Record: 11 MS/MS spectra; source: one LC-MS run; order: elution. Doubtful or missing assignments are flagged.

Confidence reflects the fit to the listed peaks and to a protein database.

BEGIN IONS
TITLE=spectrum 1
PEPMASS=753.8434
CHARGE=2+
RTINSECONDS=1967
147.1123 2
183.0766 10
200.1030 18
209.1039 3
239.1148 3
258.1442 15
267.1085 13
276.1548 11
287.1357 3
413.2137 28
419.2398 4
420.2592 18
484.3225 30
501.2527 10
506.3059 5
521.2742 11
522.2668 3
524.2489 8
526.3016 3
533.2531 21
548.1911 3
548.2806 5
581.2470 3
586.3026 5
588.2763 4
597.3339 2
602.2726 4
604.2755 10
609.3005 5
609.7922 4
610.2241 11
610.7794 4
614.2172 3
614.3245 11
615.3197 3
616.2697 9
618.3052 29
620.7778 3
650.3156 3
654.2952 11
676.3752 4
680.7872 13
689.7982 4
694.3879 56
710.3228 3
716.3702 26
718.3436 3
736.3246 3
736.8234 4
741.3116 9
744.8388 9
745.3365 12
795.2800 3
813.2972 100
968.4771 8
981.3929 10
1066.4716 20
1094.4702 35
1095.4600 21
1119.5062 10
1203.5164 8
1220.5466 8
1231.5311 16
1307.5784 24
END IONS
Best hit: AQSTGGSSDPALHEK + a sodium ion in place of a proton (+21.982 Da) (site open) (confidence 0.90)
Explained peaks:
y1 147.1123
y2 276.1548
y3 413.2137
y4 526.3016
y5 597.3339
y6 694.3879
y11 1119.5062
y12 1220.5466
y12++ 610.7794
y13 1307.5784
y13++ 654.2952
b2 200.1030
b3 287.1357
b9 813.2972
b11 981.3929
b12 1094.4702
b13 1231.5311
b13++ 616.2697
b14++ 680.7872
y2-H2O 258.1442
y6-H2O 676.3752
y12-NH3 1203.5164
y12-NH3++ 602.2726
b2-NH3 183.0766
b9-H2O 795.2800
a12 1066.4716
precursor-H2O++ 744.8388
precursor-NH3++ 745.3365
int HE-CO 239.1148
int HE 267.1085
int PALH 419.2398
int PALHE 548.2806

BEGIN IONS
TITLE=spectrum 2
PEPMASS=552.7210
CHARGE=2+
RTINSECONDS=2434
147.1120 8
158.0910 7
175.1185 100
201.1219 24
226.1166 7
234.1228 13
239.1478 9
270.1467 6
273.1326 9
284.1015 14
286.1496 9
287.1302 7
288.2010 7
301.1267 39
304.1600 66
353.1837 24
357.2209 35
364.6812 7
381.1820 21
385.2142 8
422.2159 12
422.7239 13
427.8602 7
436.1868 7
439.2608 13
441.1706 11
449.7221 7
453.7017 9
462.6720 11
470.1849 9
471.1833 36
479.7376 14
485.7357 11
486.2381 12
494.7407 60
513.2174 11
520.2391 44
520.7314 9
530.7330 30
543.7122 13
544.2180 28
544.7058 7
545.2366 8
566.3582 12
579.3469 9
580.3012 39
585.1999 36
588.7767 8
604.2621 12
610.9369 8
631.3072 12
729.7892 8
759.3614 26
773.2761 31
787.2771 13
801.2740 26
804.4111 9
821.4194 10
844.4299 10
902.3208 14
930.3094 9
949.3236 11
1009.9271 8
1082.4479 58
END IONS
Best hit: YHFDSEER, carrying a sodium ion in place of a proton (+21.982 Da) at an undetermined site (confidence 0.90)
Explained peaks:
y1 175.1185
y2 304.1600
y4 520.2391
y7++ 471.1833
b2 301.1267
b4 585.1999
b6 801.2740
b7 930.3094
y1-NH3 158.0910
y2-H2O 286.1496
y2-NH3 287.1302
y6-NH3 787.2771
y7-NH3++ 462.6720
b4-H2O++ 284.1015
a2 273.1326
a6 773.2761
a7 902.3208
precursor-H2O++ 543.7122
precursor-NH3++ 544.2180

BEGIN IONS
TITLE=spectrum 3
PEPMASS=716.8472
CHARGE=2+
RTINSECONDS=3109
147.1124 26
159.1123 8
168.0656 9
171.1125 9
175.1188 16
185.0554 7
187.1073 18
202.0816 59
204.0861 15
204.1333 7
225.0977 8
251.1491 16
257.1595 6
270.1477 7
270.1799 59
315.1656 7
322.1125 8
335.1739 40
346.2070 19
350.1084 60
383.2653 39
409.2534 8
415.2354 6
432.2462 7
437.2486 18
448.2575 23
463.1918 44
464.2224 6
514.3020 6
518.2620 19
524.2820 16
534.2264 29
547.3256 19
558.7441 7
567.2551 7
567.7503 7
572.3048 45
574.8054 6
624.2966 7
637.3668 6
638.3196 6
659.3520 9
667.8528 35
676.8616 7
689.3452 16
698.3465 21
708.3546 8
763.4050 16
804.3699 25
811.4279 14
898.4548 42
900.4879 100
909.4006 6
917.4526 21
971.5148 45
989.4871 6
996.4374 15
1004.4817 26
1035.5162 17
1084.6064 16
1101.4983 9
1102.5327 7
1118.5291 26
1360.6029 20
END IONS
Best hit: SVIHSLGS[+79.9663]PEAQK (confidence 0.95)
Explained peaks:
y1 147.1124
y3 346.2070
y5 572.3048
y8 909.4006
y9 996.4374
y10++ 567.2551
b2 187.1073
b4 437.2486
b5 524.2820
b6 637.3668
y2-H2O 257.1595
y7-H3PO4 698.3465
y8-H3PO4 811.4279
y9-H3PO4 898.4548
y10-H3PO4 1035.5162
y10-H3PO4++ 518.2620
y10-NH3++ 558.7441
y11-H3PO4++ 574.8054
b8-H3PO4 763.4050
a2 159.1123
a4 409.2534
precursor-H3PO4++ 667.8528

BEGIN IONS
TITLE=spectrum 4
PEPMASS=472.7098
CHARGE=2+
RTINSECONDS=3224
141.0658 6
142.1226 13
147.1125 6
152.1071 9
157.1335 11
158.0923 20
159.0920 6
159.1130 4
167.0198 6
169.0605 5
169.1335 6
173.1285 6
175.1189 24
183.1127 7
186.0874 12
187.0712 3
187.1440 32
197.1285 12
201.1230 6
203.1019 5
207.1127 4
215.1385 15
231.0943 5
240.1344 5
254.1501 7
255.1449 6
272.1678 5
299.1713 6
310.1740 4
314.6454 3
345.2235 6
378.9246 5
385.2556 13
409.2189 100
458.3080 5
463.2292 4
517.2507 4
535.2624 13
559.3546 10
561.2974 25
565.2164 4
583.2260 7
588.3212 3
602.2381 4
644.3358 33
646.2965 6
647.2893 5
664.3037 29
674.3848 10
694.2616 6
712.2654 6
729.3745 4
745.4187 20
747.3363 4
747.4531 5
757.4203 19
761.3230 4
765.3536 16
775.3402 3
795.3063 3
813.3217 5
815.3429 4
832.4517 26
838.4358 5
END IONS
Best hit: unidentified

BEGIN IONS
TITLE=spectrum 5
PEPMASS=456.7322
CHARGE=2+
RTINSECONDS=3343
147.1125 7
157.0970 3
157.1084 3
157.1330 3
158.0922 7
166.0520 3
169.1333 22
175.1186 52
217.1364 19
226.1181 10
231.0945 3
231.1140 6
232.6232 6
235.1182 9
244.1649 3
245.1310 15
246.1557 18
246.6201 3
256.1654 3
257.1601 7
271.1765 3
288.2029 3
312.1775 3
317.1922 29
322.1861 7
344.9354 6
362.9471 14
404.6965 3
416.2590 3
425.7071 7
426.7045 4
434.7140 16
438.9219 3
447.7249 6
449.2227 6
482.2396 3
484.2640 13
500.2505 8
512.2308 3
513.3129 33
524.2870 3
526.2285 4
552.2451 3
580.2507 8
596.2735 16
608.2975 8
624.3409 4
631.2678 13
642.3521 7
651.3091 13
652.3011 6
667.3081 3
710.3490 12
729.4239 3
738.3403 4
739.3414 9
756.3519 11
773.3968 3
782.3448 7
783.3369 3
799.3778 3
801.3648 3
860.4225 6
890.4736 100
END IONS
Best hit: LMITDAAR plus a sodium ion in place of a proton (+21.982 Da), site not determined (confidence 0.90)
Explained peaks:
y1 175.1186
y2 246.1557
y3 317.1922
y7 799.3778
b2 245.1310
b5 596.2735
b6 667.3081
b7 738.3403
y1-H2O 157.1084
y1-NH3 158.0922
y6-NH3 651.3091
y7-NH3 782.3448
a2 217.1364
a7 710.3490
precursor-H2O++ 447.7249

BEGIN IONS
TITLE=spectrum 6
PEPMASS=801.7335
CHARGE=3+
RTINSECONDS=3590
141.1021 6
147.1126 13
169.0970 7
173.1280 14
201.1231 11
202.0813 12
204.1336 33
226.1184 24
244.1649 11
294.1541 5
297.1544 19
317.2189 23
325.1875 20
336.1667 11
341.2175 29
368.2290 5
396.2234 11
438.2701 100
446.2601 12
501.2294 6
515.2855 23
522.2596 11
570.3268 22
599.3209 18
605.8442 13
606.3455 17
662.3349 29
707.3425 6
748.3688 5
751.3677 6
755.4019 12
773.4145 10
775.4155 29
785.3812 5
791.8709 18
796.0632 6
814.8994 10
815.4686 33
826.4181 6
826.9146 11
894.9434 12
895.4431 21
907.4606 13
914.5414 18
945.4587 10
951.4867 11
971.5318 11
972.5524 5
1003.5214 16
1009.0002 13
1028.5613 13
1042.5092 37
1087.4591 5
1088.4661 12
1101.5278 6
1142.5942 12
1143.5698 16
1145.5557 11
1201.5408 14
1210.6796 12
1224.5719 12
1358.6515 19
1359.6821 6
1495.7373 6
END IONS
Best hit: LSNADIHGVHSENGPVLSEELGK isolated at M+1 (confidence 0.90)
Explained peaks:
y1 147.1126
y2 204.1336
y3 317.2189
y4 446.2601
y6 662.3349
y7 775.4155
y9 971.5318
y10 1028.5613
y11 1142.5942
y14 1495.7373
y14++ 748.3688
y16++ 826.4181
y17++ 894.9434
y18++ 951.4867
y19++ 1009.0002
y21++ 1101.5278
b2 201.1231
b5 501.2294
b7 751.3677
b9 907.4606
b3-H2O 297.1544
a2 173.1280
int HGV 294.1541
y16++ isotope 826.9146
y17++ isotope 895.4431

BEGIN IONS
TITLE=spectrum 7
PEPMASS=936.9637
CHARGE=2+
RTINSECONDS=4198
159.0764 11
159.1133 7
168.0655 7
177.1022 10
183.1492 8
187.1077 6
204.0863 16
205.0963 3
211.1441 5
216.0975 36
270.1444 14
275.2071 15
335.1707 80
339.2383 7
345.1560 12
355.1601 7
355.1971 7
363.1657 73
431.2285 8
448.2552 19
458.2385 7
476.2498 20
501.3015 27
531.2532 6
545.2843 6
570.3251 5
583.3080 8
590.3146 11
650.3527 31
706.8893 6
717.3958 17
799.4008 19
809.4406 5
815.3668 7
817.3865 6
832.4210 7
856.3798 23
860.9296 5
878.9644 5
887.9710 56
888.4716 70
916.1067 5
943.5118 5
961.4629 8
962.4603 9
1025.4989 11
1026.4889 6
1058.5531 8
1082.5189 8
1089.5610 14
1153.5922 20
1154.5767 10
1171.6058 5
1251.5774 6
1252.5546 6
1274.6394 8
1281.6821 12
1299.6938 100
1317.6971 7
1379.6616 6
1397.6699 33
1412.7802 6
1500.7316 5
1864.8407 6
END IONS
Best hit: SAGFIPIKEDFS[+79.9663]PEKK (confidence 0.98)
Explained peaks:
y2 275.2071
y4 501.3015
y6 815.3668
y11 1397.6699
b2 159.0764
b3 216.0975
b4 363.1657
b5 476.2498
b10 1058.5531
y5-H3PO4 570.3251
y6-H3PO4 717.3958
y7-H3PO4 832.4210
y8-H3PO4 961.4629
y9-H3PO4 1089.5610
y9-H3PO4++ 545.2843
y11-H3PO4 1299.6938
y11-H2O 1379.6616
y11-H3PO4++ 650.3527
y12-H3PO4 1412.7802
y12-H3PO4++ 706.8893
b4-H2O 345.1560
b5-H2O 458.2385
b12-H3PO4 1274.6394
b14-H3PO4 1500.7316
a4 335.1707
a5 448.2552
precursor-H3PO4++ 887.9710
int GF-CO 177.1022
int IP-CO 183.1492
int GF 205.0963
int IP 211.1441
int PIK 339.2383
int PEK 355.1971
int PIKED 583.3080
precursor-H3PO4++ isotope 888.4716
y8-H3PO4 isotope 962.4603

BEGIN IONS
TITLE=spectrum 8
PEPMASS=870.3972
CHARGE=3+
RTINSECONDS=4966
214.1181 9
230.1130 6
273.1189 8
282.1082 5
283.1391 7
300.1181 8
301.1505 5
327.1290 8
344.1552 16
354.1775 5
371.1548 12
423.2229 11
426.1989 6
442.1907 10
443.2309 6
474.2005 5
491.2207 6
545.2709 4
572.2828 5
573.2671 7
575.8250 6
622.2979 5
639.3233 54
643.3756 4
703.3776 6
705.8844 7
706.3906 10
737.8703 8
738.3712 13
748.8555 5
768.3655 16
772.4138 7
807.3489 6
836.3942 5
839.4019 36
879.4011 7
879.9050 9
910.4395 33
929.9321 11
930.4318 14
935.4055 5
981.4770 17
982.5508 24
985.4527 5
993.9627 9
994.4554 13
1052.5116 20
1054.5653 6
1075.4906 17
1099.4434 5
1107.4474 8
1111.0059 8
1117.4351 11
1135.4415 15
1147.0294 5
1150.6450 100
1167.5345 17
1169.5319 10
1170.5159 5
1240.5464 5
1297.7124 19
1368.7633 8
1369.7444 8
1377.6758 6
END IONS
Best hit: not identified

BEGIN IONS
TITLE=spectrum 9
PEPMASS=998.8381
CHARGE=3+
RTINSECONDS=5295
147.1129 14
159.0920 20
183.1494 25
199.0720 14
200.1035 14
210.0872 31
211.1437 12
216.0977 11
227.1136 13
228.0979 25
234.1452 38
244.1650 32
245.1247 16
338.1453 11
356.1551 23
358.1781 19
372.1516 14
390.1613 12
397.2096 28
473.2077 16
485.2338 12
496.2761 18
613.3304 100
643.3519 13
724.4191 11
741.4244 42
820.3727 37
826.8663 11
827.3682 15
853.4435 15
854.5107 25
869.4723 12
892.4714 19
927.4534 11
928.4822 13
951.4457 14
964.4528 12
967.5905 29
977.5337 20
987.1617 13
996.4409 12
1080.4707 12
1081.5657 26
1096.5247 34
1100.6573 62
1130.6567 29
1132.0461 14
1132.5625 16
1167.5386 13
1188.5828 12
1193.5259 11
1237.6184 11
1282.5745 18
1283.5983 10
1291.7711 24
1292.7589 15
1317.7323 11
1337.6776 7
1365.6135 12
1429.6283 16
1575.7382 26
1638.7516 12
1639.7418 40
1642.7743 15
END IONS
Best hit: SSEEALIAPPDAVAVDCKDPDDVVPVGQR isolated at M+2 (confidence 0.60)
Explained peaks:
y8 869.4723
y10 1081.5657
y21++ 1096.5247
y22++ 1132.0461
y23++ 1188.5828
b20-NH3++ 996.4409

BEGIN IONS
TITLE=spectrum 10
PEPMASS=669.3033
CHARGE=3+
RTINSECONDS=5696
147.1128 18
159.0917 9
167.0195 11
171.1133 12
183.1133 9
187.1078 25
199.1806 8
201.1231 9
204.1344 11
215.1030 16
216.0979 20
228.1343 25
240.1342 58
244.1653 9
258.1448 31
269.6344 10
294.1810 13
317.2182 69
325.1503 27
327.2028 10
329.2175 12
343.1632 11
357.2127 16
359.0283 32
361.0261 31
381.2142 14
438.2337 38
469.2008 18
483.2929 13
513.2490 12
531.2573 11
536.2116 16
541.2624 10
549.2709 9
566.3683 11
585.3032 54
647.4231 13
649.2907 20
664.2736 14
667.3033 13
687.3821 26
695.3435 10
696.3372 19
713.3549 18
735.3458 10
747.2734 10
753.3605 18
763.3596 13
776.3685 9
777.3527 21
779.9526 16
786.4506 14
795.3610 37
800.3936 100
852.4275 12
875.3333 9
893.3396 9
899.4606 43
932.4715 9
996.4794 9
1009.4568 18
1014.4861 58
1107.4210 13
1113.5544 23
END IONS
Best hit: LGGDGS[+79.9663]PTQVDVSQFGSFK (confidence 0.95)
Explained peaks:
y1 147.1128
y2 294.1810
y3 381.2142
y4 438.2337
y5 585.3032
y6 713.3549
y7 800.3936
y8 899.4606
y9 1014.4861
y10 1113.5544
b2 171.1133
b3 228.1343
b4 343.1632
b9 893.3396
y6-H2O 695.3435
y6-NH3 696.3372
y9-H2O 996.4794
b4-H2O 325.1503
b6-H3PO4 469.2008
b8-H3PO4 667.3033
b8-H2O 747.2734
b9-H3PO4 795.3610
b9-H2O 875.3333
b11-H3PO4 1009.4568
int VS 187.1078
int VD 215.1030
int SQ 216.0979
int PTQVD 541.2624

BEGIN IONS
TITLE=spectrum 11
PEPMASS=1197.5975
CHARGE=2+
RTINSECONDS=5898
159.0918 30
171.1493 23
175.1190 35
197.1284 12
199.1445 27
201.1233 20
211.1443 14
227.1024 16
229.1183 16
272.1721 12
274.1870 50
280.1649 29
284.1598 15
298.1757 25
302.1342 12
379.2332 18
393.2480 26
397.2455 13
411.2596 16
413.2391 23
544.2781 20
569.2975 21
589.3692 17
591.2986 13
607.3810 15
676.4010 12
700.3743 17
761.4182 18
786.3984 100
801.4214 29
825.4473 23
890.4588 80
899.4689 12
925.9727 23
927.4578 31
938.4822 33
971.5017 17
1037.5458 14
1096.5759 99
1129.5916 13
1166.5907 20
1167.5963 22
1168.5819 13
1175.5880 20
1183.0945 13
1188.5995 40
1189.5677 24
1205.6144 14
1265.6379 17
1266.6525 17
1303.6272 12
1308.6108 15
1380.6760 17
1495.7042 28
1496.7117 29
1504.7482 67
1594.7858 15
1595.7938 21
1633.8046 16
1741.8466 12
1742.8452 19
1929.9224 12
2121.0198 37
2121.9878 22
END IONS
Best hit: not identified

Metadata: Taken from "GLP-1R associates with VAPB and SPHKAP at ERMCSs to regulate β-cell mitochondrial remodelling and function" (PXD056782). Sample from Rattus norvegicus. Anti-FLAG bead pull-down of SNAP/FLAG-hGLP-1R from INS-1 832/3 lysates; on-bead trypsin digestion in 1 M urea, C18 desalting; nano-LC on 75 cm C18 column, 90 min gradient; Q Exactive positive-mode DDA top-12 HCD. Sample details: material: beta cell line (insulinoma cells); extract: anti-FLAG co-immunoprecipitate, on-bead tryptic digest. The protein sample was treated with trypsin for digestion. Instrument = Q Exactive; fragmentation = HCD.